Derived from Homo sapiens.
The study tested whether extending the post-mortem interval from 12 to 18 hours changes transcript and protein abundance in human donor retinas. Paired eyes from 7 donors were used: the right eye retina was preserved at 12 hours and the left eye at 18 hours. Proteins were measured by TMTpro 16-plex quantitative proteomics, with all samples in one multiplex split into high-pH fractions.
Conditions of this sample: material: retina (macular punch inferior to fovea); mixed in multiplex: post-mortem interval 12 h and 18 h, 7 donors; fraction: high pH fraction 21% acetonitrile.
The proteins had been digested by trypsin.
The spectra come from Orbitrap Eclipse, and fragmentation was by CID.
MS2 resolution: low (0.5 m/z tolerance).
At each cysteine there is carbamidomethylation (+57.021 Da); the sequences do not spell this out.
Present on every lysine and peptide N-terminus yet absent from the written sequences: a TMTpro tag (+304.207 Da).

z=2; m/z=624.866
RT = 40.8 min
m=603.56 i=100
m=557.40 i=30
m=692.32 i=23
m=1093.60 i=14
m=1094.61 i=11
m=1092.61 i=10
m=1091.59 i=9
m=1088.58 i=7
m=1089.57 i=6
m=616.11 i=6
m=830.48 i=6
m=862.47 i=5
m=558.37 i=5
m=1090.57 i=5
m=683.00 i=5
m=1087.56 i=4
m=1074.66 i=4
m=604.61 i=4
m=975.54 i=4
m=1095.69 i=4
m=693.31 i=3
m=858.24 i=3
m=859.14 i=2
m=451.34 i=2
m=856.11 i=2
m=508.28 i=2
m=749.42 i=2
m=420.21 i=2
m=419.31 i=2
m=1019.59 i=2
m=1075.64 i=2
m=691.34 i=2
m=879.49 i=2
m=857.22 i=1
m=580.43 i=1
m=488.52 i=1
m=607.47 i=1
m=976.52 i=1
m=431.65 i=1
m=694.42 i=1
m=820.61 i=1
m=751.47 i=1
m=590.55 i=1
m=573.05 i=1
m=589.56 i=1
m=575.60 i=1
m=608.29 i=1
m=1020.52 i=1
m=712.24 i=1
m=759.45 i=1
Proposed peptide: NASDGLLVR - 99%
Monoisotopic mass: 1247.7158 Da; Protein: Tubby-related protein 1 (TULP1, O00294); Measured neutral mass: 1247.717 Da
Annotated peaks: y5 557.40, y8 830.48, b4 692.32, b6 862.47, b7 975.54, b8 1074.66, y5 13C 558.37, b4 13C 693.31, b7 13C 976.52, b8 13C 1075.64